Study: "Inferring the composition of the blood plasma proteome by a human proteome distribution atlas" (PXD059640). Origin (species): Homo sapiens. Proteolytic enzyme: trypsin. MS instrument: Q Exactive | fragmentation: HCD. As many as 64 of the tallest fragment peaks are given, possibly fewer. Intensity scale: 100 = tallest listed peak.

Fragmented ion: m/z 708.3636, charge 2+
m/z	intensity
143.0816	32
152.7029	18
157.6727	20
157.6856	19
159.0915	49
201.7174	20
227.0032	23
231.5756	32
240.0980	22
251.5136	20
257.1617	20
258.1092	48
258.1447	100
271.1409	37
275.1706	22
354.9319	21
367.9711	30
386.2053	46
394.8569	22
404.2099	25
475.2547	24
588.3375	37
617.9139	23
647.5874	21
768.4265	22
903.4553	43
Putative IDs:
  AAQELWELAEQK (prob. 0.99)
PTMs: none
Formula: C63H98N16O21
Monoisotopic mass: 1414.7092 Da
Precursor mass error: +2.4 ppm
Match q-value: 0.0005
Protein: Biliverdin reductase A (BLVRA, P53004)
Residues: 106-117
Taxon: Homo sapiens
Measured neutral mass: 1414.713 Da
Peptide ends: one end was not made by the enzyme
Identified fragments:
- y2, 275.1706
- y3, 404.2099
- y4, 475.2547
- y5, 588.3375
- y7, 903.4553
- b2, 143.0816
- b3, 271.1409
- y2-18, 257.1617
- y2-17, 258.1447
- y3-18, 386.2053
- internal QE-18, 240.0980
- internal QE, 258.1092
- W immonium, 159.0915